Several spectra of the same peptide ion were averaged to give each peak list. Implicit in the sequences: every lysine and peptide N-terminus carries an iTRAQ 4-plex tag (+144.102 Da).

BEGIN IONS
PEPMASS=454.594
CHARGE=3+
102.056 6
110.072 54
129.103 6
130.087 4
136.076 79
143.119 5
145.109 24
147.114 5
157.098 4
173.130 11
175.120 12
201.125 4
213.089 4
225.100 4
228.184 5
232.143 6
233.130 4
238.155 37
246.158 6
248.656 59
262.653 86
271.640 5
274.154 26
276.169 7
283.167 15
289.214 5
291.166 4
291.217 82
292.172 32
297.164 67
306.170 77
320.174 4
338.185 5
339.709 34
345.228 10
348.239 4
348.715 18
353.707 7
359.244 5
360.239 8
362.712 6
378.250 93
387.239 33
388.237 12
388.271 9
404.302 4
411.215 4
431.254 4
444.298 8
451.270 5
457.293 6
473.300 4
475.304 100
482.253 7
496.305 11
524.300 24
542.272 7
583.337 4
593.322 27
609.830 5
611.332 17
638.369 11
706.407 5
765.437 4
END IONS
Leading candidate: EIHSLYPSK - 0.99
Modified residues: only the fixed ones
Calculated monoisotopic mass: 1360.7594 Da
Backbone bonds with an ion: 8 of 8
Matched peaks: 102.056: immonium E, 110.072: immonium H, 136.076: immonium Y, 145.109: tag ion, 173.130: int(SL-CO), 201.125: int(SL), 225.100: int(HS), 238.155: y3++, 246.158: a1, 262.653: b3++, 274.154: b1, 291.217: y1, 297.164: b4-H2O++, 306.170: b4++, 320.174: int(IHS-H2O), 338.185: int(IHS), 353.707: b5-H2O++, 359.244: a2, 360.239: y2-H2O, 362.712: b5++, 378.250: y2, 387.239: b2, 388.237: b2 isotope, 451.270: int(IHSL), 457.293: y3-H2O, 475.304: y3, 496.305: a3, 524.300: b3, 583.337: a4, 593.322: b4-H2O, 611.332: b4, 638.369: y4, 706.407: b5-H2O

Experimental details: Origin (species): Plasmodium falciparum. Peptide fragmentation: HCD.